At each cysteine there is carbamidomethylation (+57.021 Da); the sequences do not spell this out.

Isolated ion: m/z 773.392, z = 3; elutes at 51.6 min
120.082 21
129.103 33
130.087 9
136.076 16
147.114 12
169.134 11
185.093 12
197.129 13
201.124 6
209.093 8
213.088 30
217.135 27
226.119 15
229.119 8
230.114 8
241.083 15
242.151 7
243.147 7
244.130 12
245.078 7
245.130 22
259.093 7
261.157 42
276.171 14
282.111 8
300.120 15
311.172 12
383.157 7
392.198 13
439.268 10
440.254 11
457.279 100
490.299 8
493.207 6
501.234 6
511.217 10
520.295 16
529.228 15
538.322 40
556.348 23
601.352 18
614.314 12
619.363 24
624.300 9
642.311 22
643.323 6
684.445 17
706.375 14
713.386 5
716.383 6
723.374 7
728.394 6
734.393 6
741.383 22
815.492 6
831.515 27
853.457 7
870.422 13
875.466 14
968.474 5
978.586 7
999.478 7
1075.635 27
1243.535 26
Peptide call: PDSTGALVEEEDPFFKVPVNK (prob. 0.99)
Modified residues: none; Bond coverage: 15 of 20; Source protein: Pigment epithelium-derived factor (SERPINF1, P36955); Protein positions: 33-53; Organism: Homo sapiens; Measured neutral mass: 2317.154 Da
Labelled peaks:
120.082 21 imm. F
129.103 33 y1-H2O
130.087 9 y1-NH3
136.076 16 ?
147.114 12 y1
169.134 11 int VP-CO
185.093 12 a2
197.129 13 int VP
201.124 6 int VE-CO
209.093 8 ?
213.088 30 b2
217.135 27 int PF-CO
226.119 15 ?
229.119 8 int VE
230.114 8 int TGA
241.083 15 int EE-H2O
242.151 7 int GAL
243.147 7 y2-H2O
244.130 12 y2-NH3
245.078 7 int ED
245.130 22 int PF
259.093 7 int EE
261.157 42 y2
276.171 14 int FK
282.111 8 b3-H2O
300.120 15 b3
311.172 12 int PVN
383.157 7 b4-H2O
392.198 13 int PFF
439.268 10 y4-H2O
440.254 11 y4-NH3
457.279 100 y4
490.299 8 ?
493.207 6 ?
501.234 6 a6
511.217 10 b6-H2O
520.295 16 int PFFK
529.228 15 b6
538.322 40 y9²⁺
556.348 23 y5
601.352 18 ?
614.314 12 a7
619.363 24 int PFFKV
624.300 9 b7-H2O
642.311 22 b7
643.323 6 ?
684.445 17 y6
706.375 14 ?
713.386 5 a8
716.383 6 ?
723.374 7 b8-H2O
728.394 6 ?
734.393 6 ?
741.383 22 b8
815.492 6 ?
831.515 27 y7
853.457 7 ?
870.422 13 b9
875.466 14 ?
968.474 5 ?
978.586 7 y8
999.478 7 b10
1075.635 27 y9
1243.535 26 b12

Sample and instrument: Sample: Homo sapiens. Fragmentation | HCD.